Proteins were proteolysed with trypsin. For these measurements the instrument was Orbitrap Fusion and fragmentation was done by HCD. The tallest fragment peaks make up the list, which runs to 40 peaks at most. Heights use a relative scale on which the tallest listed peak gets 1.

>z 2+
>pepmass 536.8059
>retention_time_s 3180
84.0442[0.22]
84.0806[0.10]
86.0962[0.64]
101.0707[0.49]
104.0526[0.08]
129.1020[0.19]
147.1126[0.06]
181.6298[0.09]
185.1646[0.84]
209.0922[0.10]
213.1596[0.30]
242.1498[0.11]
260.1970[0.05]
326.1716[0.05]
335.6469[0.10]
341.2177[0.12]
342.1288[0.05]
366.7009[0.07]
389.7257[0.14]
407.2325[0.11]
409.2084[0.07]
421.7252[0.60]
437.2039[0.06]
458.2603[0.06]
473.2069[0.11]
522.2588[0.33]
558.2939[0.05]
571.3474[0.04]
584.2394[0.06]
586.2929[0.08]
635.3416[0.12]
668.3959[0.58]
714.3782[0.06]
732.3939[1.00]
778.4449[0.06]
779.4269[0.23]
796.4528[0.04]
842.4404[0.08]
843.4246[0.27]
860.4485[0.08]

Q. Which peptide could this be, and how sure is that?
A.
1. VIQPIDM[Oxidation]IK | very strong, 99%

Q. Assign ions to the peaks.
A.
732.3939  y6+
185.1646  a2+
86.0962  L/I immonium
421.7252  y7-H2O++
668.3959  y6-CH4SO+
101.0707  Q immonium
522.2588  y4+
213.1596  b2+
843.4246  y7-NH3+
84.0442  Q-NH3 immonium
129.1020  y1-H2O+
635.3416  y5+
341.2177  b3+
473.2069  int PIDM[Oxidation]
242.1498  int IQ
407.2325  y3+
84.0806  K-NH3 immonium
104.0526  M immonium
586.2929  int PIDM[Oxidation]I
842.4404  y7-H2O+
860.4485  y7+
366.7009  y6++
147.1126  y1+
714.3782  y6-H2O+
458.2603  y4-CH4SO+
260.1970  y2+
326.1716  int PID
571.3474  y5-CH4SO+
796.4528  y7-CH4SO+

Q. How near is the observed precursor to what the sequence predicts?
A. Using the theoretical m/z of 536.8072, one obtains an error of -2.4 ppm.

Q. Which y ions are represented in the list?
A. y1, y2, y3, y4, y5, y6 and y7.

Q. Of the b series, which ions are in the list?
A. b2 and b3.